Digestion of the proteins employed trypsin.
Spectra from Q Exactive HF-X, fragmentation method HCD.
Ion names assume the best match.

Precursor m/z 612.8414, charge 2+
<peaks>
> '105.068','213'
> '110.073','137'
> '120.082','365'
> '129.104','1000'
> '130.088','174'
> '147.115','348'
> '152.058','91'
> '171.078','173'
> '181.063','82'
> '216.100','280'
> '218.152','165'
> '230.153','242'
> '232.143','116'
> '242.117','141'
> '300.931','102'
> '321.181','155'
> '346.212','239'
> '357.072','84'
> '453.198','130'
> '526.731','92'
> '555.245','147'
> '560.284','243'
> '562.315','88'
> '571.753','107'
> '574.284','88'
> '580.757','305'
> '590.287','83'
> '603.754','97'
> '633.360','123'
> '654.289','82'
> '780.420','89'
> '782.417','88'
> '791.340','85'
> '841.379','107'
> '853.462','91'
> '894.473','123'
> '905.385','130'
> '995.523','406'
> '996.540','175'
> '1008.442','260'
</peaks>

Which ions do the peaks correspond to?
147.115 -> y1+, 218.152 -> y2+, 346.212 -> y3+, 633.360 -> y6+, 780.420 -> y7+, 894.473 -> y8+, 995.523 -> y9+, 562.315 -> y10++, 230.153 -> b2+, 129.104 -> y1-H2O+, 130.088 -> y1-NH3+, 120.082 -> Imm-F

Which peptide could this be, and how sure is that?
TKTNFSTVQAK
Confidence: 99%
Lower-ranked matches: none

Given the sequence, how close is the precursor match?
Calculation gives m/z 612.8328, hence an error of +14.1 ppm.

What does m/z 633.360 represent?
m/z 633.360 is assigned as y6+, that is, the last 6 residues (STVQAK), charge 1+.